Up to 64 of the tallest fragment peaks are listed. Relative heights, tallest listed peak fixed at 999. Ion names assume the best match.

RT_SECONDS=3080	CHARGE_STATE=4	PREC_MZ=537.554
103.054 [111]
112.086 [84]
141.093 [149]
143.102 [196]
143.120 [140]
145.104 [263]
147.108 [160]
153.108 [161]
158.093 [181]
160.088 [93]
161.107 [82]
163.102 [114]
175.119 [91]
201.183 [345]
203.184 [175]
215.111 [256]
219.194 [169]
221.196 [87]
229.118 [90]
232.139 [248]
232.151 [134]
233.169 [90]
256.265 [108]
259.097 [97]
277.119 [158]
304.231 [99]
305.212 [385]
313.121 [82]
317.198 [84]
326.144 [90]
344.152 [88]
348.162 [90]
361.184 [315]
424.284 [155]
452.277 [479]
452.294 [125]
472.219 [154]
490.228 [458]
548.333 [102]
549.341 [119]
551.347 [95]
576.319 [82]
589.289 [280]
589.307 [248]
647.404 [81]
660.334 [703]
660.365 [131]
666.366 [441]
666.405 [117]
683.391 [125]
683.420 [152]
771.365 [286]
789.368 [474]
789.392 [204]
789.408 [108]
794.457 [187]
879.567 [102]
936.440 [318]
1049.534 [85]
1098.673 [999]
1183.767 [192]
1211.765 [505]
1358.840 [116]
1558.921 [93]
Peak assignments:
* 175.119 = y1 +R
* 232.139 = y2 +G
* 361.184 = y3 +E
* 490.228 = y4 +E
* 589.289 = y5 +V
* 660.334 = y6 +A
* 789.368 = y7 +E
* 936.440 = y8 +F
* 1049.534 = y9 +L
* 452.277 = b1 +[iTRAQ8plex]-F
* 551.347 = b2 +V
* 666.366 = b3 +D
* 1098.673 = b4 +K[iTRAQ8plex]
* 1211.765 = b5 +L
* 1358.840 = b6 +F
* 1558.921 = b8 +EA
* 158.093 = y1-NH3
* 215.111 = y2-NH3
* 344.152 = y3-NH3
* 472.219 = y4-H2O
* 771.365 = y7-H2O
* 424.284 = a1
* 1183.767 = a5
* 229.118 = internal VE
* 277.119 = internal FE
* 548.333 = internal DK[iTRAQ8plex]
* 647.404 = internal VDK[iTRAQ8plex]
* 112.086 = imm. R-NH3
* 305.212 = whole tag
Interpretation: [iTRAQ8plex]-FVDK[iTRAQ8plex]LFEAVEEGR (firm)
PTMs: an iTRAQ 8-plex tag on the N-terminus and an iTRAQ 8-plex tag on K4
Calculated monoisotopic mass: 2146.1884 Da
Matched intensity: 62%
Cleavages seen: 12 of 12
Source protein: U4/U6 small nuclear ribonucleoprotein Prp3 (Prpf3, Q922U1)
Location: 62-74
Precursor neutral mass: 2146.187 Da

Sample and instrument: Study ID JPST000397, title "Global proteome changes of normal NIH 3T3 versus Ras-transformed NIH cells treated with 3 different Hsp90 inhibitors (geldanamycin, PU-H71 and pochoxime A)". Sample: Mus musculus. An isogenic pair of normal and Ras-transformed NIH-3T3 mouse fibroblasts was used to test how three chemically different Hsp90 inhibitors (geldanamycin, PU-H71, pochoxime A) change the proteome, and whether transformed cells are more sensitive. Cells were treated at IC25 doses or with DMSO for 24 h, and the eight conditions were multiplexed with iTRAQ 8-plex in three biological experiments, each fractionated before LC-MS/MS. Conditions of this sample: material: cultured fibroblast cells; time: 24 h treatment; medium: DMEM with 10% fetal bovine serum; mixed in run: normal NIH-3T3 and Ras-transformed NIH-3T3 cells treated with vehicle (DMSO), geldanamycin, PU-H71 or pochoxime A. The digestion used trypsin. Mass spectrometer used: TripleTOF 5600.